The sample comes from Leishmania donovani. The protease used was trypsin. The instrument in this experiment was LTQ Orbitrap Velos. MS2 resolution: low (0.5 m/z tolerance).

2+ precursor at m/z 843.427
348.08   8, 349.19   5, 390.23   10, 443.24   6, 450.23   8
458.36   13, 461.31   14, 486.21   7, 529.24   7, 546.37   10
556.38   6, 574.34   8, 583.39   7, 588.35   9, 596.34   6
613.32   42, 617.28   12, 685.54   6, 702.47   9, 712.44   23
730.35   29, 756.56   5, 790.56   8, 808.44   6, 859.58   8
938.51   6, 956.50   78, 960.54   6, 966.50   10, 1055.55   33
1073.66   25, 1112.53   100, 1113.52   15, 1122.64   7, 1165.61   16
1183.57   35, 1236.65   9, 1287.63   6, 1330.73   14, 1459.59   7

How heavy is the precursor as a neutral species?
1684.839 Da. Working: subtract the proton mass 1.00728 from the m/z, then multiply by 2.

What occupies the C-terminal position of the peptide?
Arginine, symbol R.

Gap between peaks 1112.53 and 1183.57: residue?
The step is 71.04; alanine (A) has residue mass 71.04 and matches it.

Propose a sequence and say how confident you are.
1. ILEFAGVEDVYTSSR (prob. 0.99)

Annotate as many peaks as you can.
349.19 (y3), 450.23 (y4), 613.32 (y5), 712.44 (y6), 956.50 (y8), 1055.55 (y9), 1112.53 (y10), 1183.57 (y11), 1330.73 (y12), 1459.59 (y13), 574.34 (b5), 859.58 (b8), 1073.66 (b10), 1236.65 (b11), 596.34 (y5-NH3), 938.51 (y8-H2O), 1165.61 (y11-H2O), 583.39 (y11-H2O^2+), 486.21 (b4-NH3), 556.38 (b5-H2O), 546.37 (a5), 702.47 (a7), 730.35 (b7 or y13^2+), 1113.52 (y10 iso1)

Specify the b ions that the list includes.
b5, b8, b10 and b11.

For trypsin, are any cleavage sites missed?
Missed sites: 0.